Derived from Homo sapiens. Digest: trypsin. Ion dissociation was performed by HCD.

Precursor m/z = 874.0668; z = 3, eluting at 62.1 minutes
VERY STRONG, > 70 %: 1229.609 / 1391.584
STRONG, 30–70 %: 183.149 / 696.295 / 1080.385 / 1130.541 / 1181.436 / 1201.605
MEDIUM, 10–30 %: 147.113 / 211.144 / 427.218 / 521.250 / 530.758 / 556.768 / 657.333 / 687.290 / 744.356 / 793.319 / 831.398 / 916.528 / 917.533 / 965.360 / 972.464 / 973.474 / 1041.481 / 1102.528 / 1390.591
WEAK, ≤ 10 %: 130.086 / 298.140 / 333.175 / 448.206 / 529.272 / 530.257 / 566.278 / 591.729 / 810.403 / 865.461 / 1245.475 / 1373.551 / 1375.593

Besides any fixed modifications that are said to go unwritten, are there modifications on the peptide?
Yes. Mods: deamidation on N16.

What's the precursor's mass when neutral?
It comes to 2619.179 Da, via (m/z − 1.00728) × 3.

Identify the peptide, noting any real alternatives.
1. ARTEAQSLDSAVPLTN(deam)GDTEDDADK (confidence 0.99)

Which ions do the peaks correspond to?
130.086 (y1-NH3), 147.113 (y1), 183.149 (int. PL-CO), 211.144 (int. PL), 333.175 (y3), 427.218 (int. PLTN(deam)), 448.206 (y4), 521.250 (b10-H2O(2+)), 529.272 (b5), 530.257 (b10(2+)), 556.768 (b11-H2O(2+)), 657.333 (b6), 687.290 (y13-H2O(2+)), 696.295 (y13(2+)), 744.356 (b7), 793.319 (y7), 965.360 (y9), 972.464 (b9), 1041.481 (b10-H2O), 1080.385 (y10), 1130.541 (b11), 1181.436 (y11), 1229.609 (b12), 1373.551 (y13-H2O), 1391.584 (y13)

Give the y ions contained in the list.
y1, y3, y4, y7, y9, y10, y11 and y13.

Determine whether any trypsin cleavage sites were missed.
Missed sites: 1, after R2.

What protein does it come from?
Ankyrin repeat domain-containing protein 10 (ANKRD10, Q9NXR5), residues 227 to 251.

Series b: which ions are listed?
b5, b6, b7, b9, b10, b11 and b12.